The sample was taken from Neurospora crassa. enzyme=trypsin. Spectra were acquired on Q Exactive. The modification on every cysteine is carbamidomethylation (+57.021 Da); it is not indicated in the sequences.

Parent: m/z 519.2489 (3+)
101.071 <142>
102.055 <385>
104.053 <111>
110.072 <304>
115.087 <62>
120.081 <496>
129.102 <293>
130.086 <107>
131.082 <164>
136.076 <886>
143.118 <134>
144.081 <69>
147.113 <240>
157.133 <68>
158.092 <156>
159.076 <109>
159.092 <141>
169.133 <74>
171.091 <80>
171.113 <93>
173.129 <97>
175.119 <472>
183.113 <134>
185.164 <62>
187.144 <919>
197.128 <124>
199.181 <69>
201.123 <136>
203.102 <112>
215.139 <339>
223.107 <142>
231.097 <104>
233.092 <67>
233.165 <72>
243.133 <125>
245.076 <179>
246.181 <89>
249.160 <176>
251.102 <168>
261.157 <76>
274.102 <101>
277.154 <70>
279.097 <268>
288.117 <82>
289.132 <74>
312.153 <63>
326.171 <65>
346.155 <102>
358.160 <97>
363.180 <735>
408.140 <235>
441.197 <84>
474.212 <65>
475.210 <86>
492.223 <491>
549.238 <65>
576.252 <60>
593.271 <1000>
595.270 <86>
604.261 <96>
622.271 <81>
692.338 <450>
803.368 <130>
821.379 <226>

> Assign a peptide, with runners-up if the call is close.
TLYDELEVTEGMR
Assignment confidence: secure

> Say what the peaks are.
102.055 = imm E; 104.053 = imm M; 136.076 = imm Y; 158.092 = y1-NH3; 173.129 = internal-VT-CO; 175.119 = y1; 183.113 = internal-VT-H2O; 187.144 = a2; 197.128 = b2-H2O; 201.123 = internal-VT; 203.102 = internal-TE-CO; 215.139 = b2; 231.097 = internal-TE; 243.133 = internal-EL; 245.076 = internal-DE; 249.160 = internal-LY-CO; 251.102 = internal-YD-CO; 277.154 = internal-LY; 279.097 = internal-YD; 288.117 = internal-TEG; 289.132 = y2-NH3; 346.155 = y3-NH3; 358.160 = internal-DEL; 363.180 = y3; 408.140 = internal-YDE; 474.212 = y4-H2O; 492.223 = y4; 593.271 = y5; 604.261 = b5-H2O; 622.271 = b5; 692.338 = y6; 803.368 = y7-H2O; 821.379 = y7

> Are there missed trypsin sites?
Missed sites: 0.

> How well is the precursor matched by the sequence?
The expected m/z is 519.2485, making the error +0.8 ppm.

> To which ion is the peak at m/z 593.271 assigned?
The identity of the m/z 593.271 peak is y5: the last 5 residues (TEGMR), charge 1+.